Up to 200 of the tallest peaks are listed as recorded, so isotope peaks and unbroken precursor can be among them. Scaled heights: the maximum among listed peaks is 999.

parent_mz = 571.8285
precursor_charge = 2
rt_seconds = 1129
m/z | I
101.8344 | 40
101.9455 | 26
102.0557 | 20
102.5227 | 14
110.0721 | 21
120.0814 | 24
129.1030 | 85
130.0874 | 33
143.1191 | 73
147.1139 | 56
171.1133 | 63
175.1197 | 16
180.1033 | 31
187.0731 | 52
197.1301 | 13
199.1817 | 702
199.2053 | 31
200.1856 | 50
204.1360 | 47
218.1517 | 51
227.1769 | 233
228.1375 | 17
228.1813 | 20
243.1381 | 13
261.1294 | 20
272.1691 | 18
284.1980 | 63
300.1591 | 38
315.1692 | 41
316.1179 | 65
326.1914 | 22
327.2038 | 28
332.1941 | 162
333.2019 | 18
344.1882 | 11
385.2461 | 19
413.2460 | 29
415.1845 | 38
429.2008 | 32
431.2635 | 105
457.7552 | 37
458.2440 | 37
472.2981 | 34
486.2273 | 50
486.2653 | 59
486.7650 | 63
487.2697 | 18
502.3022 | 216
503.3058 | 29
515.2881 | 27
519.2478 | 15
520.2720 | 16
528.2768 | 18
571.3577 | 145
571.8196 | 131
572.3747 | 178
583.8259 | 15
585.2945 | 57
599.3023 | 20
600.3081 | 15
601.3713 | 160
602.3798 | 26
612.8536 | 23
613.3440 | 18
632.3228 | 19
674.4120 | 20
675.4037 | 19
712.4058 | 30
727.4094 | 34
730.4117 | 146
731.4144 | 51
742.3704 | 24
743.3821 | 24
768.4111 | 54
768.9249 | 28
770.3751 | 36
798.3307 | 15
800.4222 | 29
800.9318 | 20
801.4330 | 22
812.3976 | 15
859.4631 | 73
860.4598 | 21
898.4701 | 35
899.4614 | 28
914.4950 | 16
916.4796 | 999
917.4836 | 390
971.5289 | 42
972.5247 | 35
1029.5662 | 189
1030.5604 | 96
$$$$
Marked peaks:
147.1139  y1
218.1517  y2
332.1941  y3
431.2635  y4
502.3022  y5
601.3713  y6
730.4117  y7
859.4631  y8
916.4796  y9
1029.5662  y10
515.2881  y10 2+
227.1769  b2
284.1980  b3
413.2460  b4
129.1030  y1-H2O
130.0874  y1-NH3
315.1692  y3-NH3
243.1381  y5-NH3 2+
712.4058  y7-H2O
898.4701  y9-H2O
899.4614  y9-NH3
199.1817  a2
385.2461  a4
143.1191  LG-CO internal
171.1133  LG internal
187.0731  GE internal
300.1591  LGE internal
316.1179  GEE internal
415.1845  GEEV internal
429.2008  LGEE internal
102.0557  Imm-E
200.1856  a2 iso1
228.1813  b2 iso1
503.3058  y5 iso1
602.3798  y6 iso1
731.4144  y7 iso1
860.4598  y8 iso1
917.4836  y9 iso1
1030.5604  y10 iso1
Call: ILGEEVAVNAK
P(correct): 99%
Backbone bonds with an ion: 10 of 10
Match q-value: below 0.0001
Precursor neutral mass: 1141.642 Da
Order not shown by the fragments: none

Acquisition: Recorded for this sample: material: cells; genotype: wild type; treatment: electron donor: ethanol; dose: 20 mM; medium: sulfate basal medium with cobalt and vitamin B12; time: mid-exponential phase. The sample was digested using trypsin. The fragmentation method was HCD, and the measurements were made on Orbitrap Exploris 480.